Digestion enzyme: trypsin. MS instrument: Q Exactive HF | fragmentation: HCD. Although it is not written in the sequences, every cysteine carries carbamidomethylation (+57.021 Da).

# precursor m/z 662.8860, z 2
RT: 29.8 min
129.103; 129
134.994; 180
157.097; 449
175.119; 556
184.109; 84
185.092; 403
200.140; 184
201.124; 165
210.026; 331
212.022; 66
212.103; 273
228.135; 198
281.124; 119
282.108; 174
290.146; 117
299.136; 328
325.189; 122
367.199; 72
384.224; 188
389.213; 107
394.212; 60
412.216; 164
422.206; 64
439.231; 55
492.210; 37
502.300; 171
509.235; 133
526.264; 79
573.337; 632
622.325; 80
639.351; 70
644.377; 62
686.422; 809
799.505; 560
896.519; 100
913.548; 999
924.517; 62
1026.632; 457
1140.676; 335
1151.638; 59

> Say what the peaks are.
175.119 [y1 +R], 290.146 [y2 +D], 389.213 [y3 +V], 502.300 [y4 +L], 573.337 [y5 +A], 686.422 [y6 +I], 799.505 [y7 +L], 913.548 [y8 +N], 1026.632 [y9 +L], 1140.676 [y10 +N], 185.092 [b2 +SP], 299.136 [b3 +N], 412.216 [b4 +L], 526.264 [b5 +N], 639.351 [b6 +L], 896.519 [y8-NH3], 281.124 [b3-H2O], 282.108 [b3-NH3], 394.212 [b4-H2O], 509.235 [b5-NH3], 622.325 [b6-NH3], 157.097 [a2], 384.224 [a4], 184.109 [internal PN-CO], 200.140 [internal NL-CO], 212.103 [internal PN], 228.135 [internal NL], 325.189 [internal PNL], 439.231 [internal PNLN]

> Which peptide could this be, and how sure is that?
SPNLNLIALVDR, probability 99%

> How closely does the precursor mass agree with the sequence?
A theoretical m/z of 662.8828 puts the error at +4.8 ppm.

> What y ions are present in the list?
y1, y2, y3, y4, y5, y6, y7, y8, y9 and y10.

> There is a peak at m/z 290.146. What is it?
The ion y2 gives the peak at m/z 290.146; it corresponds to the last 2 residues (DR), charge 1+.